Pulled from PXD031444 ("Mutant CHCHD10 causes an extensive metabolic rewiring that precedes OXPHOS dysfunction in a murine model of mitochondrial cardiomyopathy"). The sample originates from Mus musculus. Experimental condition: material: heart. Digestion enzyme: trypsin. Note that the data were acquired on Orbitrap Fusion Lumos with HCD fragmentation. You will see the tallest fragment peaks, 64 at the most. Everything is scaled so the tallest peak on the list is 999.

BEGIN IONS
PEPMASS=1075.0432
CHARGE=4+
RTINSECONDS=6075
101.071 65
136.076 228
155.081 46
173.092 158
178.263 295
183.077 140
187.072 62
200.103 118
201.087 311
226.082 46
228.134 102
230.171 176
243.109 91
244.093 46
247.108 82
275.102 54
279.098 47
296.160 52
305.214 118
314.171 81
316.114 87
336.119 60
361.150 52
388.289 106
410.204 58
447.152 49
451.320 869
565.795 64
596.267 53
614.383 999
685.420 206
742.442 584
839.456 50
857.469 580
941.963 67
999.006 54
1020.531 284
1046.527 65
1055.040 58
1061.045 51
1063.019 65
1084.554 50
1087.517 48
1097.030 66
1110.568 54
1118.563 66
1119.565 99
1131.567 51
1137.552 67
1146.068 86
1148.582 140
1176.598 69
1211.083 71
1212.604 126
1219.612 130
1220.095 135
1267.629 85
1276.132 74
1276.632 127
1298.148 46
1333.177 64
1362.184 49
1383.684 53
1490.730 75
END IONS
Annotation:
imm(Q)	101.071
imm(Y)	136.076
a2	173.092
b2-H2O	183.077
internal GE	187.072
internal AQ	200.103
b2	201.087
internal IN	228.134
internal NQ	243.109
internal DGA	244.093
internal YD	279.098
b3-H2O	296.160
tag ion	305.214
b3	314.171
internal GEE	316.114
internal YDG	336.119
b4-H2O	410.204
y1	451.320
y7-H2O²⁺	565.795
b6-NH3	596.267
y2	614.383
y3	685.420
y4	742.442
y5-H2O	839.456
y5	857.469
y6	1020.531
b16-H2O²⁺	1087.517
y7-NH3	1131.567
b17-NH3²⁺	1137.552
b17²⁺	1146.068
y7	1148.582
b18-NH3²⁺	1211.083
b19-NH3²⁺	1267.629
b19²⁺	1276.132
b19²⁺ iso1	1276.632
Best candidate: EAINQGMDEELERDEK(tmtpro)VFLLGEEVAQYDGAYK(tmtpro) (fairly confident)
Molecular formula: C176[13C]14H296N42[15N]4O64S; Explained intensity: 73%; Bonds covered: 11 of 31; Protein: Pyruvate dehydrogenase E1 component subunit beta, mitochondrial (Pdhb, Q9D051); Location: 37-68; Species: Mus musculus; Precursor neutral mass: 4296.144 Da